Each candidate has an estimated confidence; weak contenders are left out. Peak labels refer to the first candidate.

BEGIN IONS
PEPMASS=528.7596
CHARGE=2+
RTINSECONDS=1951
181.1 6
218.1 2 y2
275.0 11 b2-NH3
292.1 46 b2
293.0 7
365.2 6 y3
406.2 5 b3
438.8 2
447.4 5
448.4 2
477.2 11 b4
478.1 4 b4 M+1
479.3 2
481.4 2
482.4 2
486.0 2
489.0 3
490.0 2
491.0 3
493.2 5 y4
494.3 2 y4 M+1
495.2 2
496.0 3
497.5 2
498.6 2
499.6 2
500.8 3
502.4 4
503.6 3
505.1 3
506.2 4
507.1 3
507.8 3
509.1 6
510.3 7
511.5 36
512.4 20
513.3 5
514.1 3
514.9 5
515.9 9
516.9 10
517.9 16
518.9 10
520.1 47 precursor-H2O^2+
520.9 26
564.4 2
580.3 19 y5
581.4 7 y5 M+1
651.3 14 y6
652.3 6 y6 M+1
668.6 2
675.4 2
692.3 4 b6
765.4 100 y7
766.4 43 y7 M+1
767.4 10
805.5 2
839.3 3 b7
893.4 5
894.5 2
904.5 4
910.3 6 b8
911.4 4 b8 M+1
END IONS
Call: YQNASQFAK
Confidence: 99%
Close rivals: none in contention
Mods: none
Calculated mass: 1055.5036 Da
Precursor error: +1.0 ppm
Explained intensity: 58%
Cleavages seen: 7 of 8
Precursor neutral mass: 1055.505 Da
Order not shown by the fragments: Y1-Q2

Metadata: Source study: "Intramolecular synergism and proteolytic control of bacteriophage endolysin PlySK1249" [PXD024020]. Species in the dataset: Streptococcus agalactiae FSL S3-026 and Streptococcus dysgalactiae subsp. equisimilis SK1249. The study examines how the multidomain architecture of the Streptococcus dysgalactiae phage endolysin PlySK1249 (amidase, LysM binding and CHAP endopeptidase domains) contributes to lysis and how host cell wall proteases cleave it. LC-MS/MS was used for three purposes: peptidoglycan digests from the full enzyme and truncated constructs, gel bands of proteolysed endolysin, and size-exclusion fractions of a cell wall protein extract, to identify the proteases. The sample was digested using trypsin. Fragment tolerance: 0.5 m/z.